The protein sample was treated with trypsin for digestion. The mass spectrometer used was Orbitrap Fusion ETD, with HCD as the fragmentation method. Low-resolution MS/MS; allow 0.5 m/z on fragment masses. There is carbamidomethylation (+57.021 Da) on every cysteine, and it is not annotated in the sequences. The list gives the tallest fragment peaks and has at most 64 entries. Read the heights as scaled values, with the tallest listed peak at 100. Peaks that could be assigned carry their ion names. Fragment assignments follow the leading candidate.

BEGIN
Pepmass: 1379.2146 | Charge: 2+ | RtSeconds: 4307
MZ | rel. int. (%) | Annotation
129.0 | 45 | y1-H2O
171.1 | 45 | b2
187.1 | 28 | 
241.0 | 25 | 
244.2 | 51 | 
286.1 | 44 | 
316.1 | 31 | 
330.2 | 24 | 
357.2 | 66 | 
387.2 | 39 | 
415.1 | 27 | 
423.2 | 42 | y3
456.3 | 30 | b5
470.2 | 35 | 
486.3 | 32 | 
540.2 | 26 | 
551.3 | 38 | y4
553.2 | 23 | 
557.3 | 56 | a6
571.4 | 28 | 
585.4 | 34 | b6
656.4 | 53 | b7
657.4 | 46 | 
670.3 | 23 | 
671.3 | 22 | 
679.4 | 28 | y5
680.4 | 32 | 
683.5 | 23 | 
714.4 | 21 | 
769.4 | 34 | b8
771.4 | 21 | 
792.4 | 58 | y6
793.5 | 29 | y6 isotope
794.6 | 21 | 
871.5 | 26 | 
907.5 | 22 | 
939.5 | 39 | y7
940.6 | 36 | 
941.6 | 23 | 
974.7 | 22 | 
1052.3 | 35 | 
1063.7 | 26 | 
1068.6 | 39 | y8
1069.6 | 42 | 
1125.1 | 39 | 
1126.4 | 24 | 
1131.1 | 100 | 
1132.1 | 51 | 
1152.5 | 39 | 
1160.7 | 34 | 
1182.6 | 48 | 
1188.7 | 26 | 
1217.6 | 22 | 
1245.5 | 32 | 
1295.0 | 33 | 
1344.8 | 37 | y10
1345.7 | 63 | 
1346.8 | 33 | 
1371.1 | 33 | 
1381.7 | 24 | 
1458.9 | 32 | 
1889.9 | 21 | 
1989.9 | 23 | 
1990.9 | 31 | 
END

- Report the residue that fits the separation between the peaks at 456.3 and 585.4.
  The gap comes to 129.1. The residue that fits is glutamate (E), residue mass 129.0.

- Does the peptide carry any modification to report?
  The answer is no.

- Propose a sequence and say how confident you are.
  1. AVVGEEALTSDDLLYLEFLQKFEK - 99%